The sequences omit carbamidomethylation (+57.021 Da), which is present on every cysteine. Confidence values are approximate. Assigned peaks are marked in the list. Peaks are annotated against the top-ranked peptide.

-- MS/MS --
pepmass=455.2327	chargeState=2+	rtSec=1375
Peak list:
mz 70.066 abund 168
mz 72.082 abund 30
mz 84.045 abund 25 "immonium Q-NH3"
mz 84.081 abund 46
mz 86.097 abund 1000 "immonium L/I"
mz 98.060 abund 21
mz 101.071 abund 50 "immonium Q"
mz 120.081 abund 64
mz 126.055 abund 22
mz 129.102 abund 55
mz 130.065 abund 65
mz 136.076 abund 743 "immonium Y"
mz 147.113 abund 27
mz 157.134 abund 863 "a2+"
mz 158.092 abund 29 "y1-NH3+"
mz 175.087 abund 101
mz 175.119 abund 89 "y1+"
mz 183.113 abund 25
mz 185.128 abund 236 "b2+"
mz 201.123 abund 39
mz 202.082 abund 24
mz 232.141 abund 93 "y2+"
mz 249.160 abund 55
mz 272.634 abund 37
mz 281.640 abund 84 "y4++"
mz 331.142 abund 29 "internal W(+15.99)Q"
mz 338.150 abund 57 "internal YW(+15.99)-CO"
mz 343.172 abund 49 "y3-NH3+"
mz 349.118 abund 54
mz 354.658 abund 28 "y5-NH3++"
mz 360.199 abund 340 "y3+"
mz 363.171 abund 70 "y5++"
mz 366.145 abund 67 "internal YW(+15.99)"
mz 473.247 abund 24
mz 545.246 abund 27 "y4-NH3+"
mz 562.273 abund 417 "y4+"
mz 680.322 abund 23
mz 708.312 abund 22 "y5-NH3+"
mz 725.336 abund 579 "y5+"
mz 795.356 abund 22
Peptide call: ALYW(+15.99)QGR
P(correct): 0.90
PTMs: oxidation on W4 | Molecular formula: C42H60N12O11 | Intensity explained: 84% | Bond coverage: 5 of 6 | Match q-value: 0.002 | Protein: Soluble lytic murein transglycosylase SdpA (sdpA, A0A0H3C7P1) | Protein positions: 379-385 | Measured neutral mass: 908.451 Da | Order taken from the database: A1-L2

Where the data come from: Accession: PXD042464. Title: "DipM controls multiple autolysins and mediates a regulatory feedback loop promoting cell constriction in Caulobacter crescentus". The sample was taken from Caulobacter vibrioides. Cleavage enzyme: trypsin. Instrument used: Q Exactive Plus. Fragmentation used: HCD.